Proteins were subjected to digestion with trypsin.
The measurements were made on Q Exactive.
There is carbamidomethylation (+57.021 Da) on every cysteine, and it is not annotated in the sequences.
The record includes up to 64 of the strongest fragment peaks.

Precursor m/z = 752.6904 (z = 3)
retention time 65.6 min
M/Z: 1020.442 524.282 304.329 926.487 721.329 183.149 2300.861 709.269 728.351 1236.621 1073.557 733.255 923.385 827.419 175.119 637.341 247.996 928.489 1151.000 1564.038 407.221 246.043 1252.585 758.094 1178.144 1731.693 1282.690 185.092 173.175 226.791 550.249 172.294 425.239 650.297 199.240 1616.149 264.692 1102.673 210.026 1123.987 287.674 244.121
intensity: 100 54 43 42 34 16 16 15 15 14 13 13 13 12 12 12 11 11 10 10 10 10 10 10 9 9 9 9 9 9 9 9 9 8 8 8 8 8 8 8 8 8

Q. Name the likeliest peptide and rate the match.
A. RSIPNCVVFYPSDAVSCER
Confidence: 99%

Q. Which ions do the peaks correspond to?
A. 1020.442 [y9] | 926.487 [b8] | 721.329 [y6] | 728.351 [b6] | 1236.621 [b10] | 1073.557 [b9] | 923.385 [y8] | 827.419 [b7] | 175.119 [y1] | 650.297 [y5]

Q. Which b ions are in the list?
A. b6, b7, b8, b9 and b10.